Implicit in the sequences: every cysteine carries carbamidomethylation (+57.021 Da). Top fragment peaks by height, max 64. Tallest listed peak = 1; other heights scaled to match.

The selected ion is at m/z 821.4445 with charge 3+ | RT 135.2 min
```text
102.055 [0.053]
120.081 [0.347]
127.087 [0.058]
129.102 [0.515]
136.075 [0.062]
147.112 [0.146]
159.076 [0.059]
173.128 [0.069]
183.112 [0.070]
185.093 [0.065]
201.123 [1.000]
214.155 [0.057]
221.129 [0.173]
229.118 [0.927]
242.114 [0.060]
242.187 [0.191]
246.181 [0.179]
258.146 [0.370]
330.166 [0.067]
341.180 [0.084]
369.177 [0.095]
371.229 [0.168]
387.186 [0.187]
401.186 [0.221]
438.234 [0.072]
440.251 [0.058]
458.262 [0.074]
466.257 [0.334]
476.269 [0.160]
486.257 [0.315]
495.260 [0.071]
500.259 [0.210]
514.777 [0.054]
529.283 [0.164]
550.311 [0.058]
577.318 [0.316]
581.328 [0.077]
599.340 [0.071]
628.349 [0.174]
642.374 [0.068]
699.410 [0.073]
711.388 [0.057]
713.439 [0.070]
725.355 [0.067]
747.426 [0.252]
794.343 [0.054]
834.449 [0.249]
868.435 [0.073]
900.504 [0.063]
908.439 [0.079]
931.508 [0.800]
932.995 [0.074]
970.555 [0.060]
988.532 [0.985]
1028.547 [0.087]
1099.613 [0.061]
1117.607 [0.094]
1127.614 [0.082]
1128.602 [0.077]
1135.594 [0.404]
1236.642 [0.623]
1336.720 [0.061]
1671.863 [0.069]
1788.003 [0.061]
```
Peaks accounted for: 147.11 = y1 +K, 246.18 = y2 +V, 476.27 = y4 +TE, 577.32 = y5 +T, 747.43 = y7 +GL, 834.45 = y8 +S, 931.51 = y9 +P, 466.26 = y9^2, 988.53 = y10 +G, 1135.59 = y11 +F, 1236.64 = y12 +T, 1117.61 = y22^2, 229.12 = b2 +VE, 330.17 = b3 +T, 387.19 = b4 +G, 486.26 = b5 +V, 599.34 = b6 +I, 1028.55 = b10, 514.78 = b10^2, 1127.61 = b11 +V, 129.10 = y1-18, 458.26 = y4-18, 369.18 = b4-18, 581.33 = b6-18, 201.12 = a2, 1099.61 = a11, 159.08 = int(TG), 185.09 = int(PS), 242.11 = int(GPS), 242.19 = int(IK), 258.15 = int(TGV), 371.23 = int(TGVI), 401.19 = int(PGM[Oxidation]V), 102.06 = imm E, 120.08 = imm F
Rank 1: VETGVIKPGM[Oxidation]VVTFGPSGLTTEVK [uncertain]; else VETGVLKPGM[Oxidation]VVTFGPSGLTTEVK [uncertain]
The sequence fits with Ile and with Leu.
Measured neutral mass: 2461.312 Da

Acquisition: The protease used was trypsin. Acquisition instrument: Q Exactive.